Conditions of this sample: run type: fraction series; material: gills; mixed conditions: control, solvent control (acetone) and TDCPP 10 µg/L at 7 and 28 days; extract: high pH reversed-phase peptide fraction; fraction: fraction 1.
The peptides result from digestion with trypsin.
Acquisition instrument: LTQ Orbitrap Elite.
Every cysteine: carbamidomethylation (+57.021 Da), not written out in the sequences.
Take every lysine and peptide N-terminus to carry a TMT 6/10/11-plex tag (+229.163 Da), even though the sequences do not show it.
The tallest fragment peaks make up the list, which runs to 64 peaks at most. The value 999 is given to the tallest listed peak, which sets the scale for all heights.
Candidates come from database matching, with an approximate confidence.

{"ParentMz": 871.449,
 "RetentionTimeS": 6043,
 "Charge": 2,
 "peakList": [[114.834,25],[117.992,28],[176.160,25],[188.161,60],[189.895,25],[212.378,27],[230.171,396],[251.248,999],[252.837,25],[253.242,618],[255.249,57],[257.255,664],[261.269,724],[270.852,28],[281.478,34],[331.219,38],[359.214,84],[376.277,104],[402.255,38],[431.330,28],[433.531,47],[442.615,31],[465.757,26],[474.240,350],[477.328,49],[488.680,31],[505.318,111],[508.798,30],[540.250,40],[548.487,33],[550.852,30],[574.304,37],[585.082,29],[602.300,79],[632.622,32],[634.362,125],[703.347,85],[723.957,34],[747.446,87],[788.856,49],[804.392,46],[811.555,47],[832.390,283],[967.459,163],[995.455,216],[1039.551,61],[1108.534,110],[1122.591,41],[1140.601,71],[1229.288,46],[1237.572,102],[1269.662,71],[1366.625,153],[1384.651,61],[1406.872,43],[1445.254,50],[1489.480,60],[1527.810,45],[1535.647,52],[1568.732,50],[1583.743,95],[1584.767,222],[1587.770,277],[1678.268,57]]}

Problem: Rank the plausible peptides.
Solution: EDQTEYLEEK
Probability: 0.99

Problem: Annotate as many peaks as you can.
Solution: 376.277: y1, 505.318: y2, 634.362: y3, 747.446: y4, 1039.551: y6, 1140.601: y7, 359.214: b1, 474.240: b2, 602.300: b3, 703.347: b4, 832.390: b5, 995.455: b6, 1108.534: b7, 1237.572: b8, 1366.625: b9, 1122.591: y7-H2O, 331.219: a1, 574.304: a3, 804.392: a5, 967.459: a6, 230.171: tag ion

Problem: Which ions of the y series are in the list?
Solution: y1, y2, y3, y4, y6 and y7.

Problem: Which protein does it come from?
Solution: Heat shock protein 90 (hsp90-2, C0Z203), residues 189 to 198; the same sequence is also encoded elsewhere (other genes: 1).

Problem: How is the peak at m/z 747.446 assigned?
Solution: m/z 747.446 is identified as y4, representing the last 4 residues (LEEK), charge 1+.

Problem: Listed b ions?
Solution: b1, b2, b3, b4, b5, b6, b7, b8 and b9.